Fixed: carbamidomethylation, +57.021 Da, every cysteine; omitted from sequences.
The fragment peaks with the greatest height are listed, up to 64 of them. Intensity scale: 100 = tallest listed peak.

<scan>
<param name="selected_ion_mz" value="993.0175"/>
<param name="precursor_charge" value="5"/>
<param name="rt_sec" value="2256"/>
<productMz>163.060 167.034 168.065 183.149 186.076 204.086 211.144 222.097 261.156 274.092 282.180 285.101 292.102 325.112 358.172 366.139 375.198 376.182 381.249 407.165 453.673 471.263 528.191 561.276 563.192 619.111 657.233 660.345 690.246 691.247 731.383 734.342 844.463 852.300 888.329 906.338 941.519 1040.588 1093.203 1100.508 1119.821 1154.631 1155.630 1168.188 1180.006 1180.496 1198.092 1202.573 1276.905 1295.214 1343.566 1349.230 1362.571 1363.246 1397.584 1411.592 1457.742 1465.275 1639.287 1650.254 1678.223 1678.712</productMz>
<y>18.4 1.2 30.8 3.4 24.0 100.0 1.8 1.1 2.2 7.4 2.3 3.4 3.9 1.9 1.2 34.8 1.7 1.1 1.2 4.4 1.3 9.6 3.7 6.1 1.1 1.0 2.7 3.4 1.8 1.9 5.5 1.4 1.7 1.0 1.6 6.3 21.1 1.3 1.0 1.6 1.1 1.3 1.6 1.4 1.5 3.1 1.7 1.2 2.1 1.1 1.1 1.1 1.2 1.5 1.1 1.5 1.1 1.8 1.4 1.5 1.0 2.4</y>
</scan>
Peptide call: unknown

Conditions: Proteolysis was carried out with trypsin. The experiment used HCD for fragmentation.